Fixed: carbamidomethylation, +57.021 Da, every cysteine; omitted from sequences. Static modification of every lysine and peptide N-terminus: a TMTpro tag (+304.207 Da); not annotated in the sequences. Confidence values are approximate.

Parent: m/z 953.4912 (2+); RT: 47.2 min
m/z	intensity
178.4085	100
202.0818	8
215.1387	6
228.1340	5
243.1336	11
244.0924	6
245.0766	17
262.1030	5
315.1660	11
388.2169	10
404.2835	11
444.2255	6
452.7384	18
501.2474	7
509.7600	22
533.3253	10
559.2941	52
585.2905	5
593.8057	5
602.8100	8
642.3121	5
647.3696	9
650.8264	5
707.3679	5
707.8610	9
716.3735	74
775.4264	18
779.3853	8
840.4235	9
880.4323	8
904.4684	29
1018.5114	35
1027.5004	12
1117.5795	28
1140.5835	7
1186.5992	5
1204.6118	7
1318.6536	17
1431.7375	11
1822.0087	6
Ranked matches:
1. VENQENVSNLVIED, probability 99%
Theoretical neutral mass: 1904.9652 Da
Mass error: +1.4 ppm
Matched intensity: 33%
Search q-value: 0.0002
Organism: Homo sapiens
Precursor neutral mass: 1904.968 Da
Cleavage: one end was not made by the enzyme
Interpreted peaks: 404.2835 = b1, 533.3253 = b2, 647.3696 = b3, 775.4264 = b4, 904.4684 = b5, 1018.5114 = b6, 1117.5795 = b7, 1204.6118 = b8, 1318.6536 = b9, 1431.7375 = b10, 245.0766 = y2-H2O, 1186.5992 = b8-H2O, 315.1660 = SNL internal

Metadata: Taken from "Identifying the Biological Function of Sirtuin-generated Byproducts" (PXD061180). Taxonomy: Homo sapiens. Conditions of this sample: strain: HCT116; material: cell lysate; extract: soluble fraction after 48-58 °C heat gradient; multiplexed treatments: water control, O-acetyl-ADP-ribose, ADP-ribose, nicotinamide, NAD, AMP (1 mM each). Cleavage enzyme: trypsin. Acquisition: HCD on Orbitrap Fusion Lumos.